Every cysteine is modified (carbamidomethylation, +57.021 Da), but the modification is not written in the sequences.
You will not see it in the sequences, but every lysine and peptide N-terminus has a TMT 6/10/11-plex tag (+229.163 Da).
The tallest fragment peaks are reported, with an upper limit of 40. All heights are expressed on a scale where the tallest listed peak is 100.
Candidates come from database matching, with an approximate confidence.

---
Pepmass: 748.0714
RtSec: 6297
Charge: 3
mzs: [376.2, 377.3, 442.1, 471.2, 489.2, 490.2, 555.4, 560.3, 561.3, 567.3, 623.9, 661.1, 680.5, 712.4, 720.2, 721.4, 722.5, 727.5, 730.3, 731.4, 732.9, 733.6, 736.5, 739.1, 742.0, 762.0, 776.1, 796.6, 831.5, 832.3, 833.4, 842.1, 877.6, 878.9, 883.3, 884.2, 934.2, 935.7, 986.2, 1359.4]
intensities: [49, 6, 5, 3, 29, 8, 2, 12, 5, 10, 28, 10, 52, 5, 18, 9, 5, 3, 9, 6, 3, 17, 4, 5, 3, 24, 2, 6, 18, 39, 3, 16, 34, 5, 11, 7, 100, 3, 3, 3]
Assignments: {"y1": 376.2, "y1 isotope": 377.3, "y5^2+": 442.1, "y2-18": 471.2, "y2": 489.2, "y2 isotope": 490.2, "y7^2+": 555.4, "y3": 560.3, "y3 isotope": 561.3, "b8^2+": 567.3, "b9^2+": 623.9, "b10^2+": 680.5, "y4": 720.2, "y4 isotope": 721.4, "y10^2+": 733.6, "precursor-18^3+": 742.0, "b11^2+": 762.0, "b5": 776.1, "b12^2+": 842.1, "b13^2+": 877.6, "y5": 883.3, "y5 isotope": 884.2, "b14^2+": 934.2}
Candidate sequences:
- ECAGEPLFLLYCAIK (high, 99%)
Modified residues: only the fixed ones; Elemental formula: C97[13C]8H166N20[15N]2O27S2; Calculated mass: 2241.1943 Da; Intensity explained: 78%; From protein: Plexin-A3 (Plxna3, P70208); Location: 1431-1445; Taxon: Mus musculus; Observed mass: 2241.192 Da

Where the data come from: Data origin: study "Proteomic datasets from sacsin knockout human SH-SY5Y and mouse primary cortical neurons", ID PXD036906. Sample species: Mus musculus. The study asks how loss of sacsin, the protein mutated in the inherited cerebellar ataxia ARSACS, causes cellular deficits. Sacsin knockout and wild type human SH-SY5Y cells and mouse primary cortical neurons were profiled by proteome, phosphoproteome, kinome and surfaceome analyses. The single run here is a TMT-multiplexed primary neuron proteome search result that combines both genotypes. The enzyme used for digestion was trypsin. Tandem mass spectra were obtained by CID. Low-resolution MS/MS; allow 0.5 m/z on fragment masses.